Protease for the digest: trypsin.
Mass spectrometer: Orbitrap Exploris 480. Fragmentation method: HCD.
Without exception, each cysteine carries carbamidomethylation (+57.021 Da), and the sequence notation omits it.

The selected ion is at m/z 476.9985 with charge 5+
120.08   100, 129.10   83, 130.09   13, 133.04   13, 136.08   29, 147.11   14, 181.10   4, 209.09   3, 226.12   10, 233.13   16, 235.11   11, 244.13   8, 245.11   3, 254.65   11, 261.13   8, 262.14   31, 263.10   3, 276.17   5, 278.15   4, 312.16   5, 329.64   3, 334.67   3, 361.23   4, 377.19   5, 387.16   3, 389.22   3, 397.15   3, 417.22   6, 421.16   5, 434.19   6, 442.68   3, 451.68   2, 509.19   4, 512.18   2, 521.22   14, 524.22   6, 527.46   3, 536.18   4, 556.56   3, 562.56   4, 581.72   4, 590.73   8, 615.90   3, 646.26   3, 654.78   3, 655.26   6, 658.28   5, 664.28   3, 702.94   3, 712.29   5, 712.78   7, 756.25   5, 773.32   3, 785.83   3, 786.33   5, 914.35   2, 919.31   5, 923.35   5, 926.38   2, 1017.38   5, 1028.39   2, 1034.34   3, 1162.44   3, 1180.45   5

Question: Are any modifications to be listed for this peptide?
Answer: The answer is yes: deamidation on N6.

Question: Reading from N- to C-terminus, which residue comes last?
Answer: It is lysine (K).

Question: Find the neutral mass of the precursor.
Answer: Neutral mass = 5 × (m/z − 1.00728) = 2379.956 Da.

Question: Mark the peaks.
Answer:
147.11	y1
262.14	y2
434.19	y4
521.22	y5
658.28	y6
329.64	y6++
773.32	y7
387.16	y7++
451.68	y8++
1017.38	y9
509.19	y9++
1180.45	y10
590.73	y10++
654.78	y11++
712.29	y12++
785.83	y13++
524.22	y13+++
562.56	y14+++
923.35	y15++
615.90	y15+++
276.17	b2
129.10	y1-H2O
130.09	y1-NH3
244.13	y2-H2O
245.11	y2-NH3
442.68	y8-H2O++
1162.44	y10-H2O
581.72	y10-H2O++
646.26	y11-NH3++
914.35	y15-H2O++
233.13	internal PY-CO
235.11	internal N[Deamidated]F-CO
261.13	internal PY
263.10	internal N[Deamidated]F
389.22	internal KPY
397.15	internal DHSG
421.16	internal PYC
536.18	internal PYCN[Deamidated]
120.08	imm F
133.04	imm C(cam)
136.08	imm Y
786.33	y13++ M+1

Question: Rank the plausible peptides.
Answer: FKPYCN[Deamidated]FDKYDEDHSGDDK
Match confidence: fairly high, 95%
Alternatives: -

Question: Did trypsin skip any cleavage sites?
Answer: n = 1; after K9.

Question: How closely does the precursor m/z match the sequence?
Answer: Taking 476.9991 as the calculated m/z, the error equals -1.2 ppm.

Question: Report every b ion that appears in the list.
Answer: b2.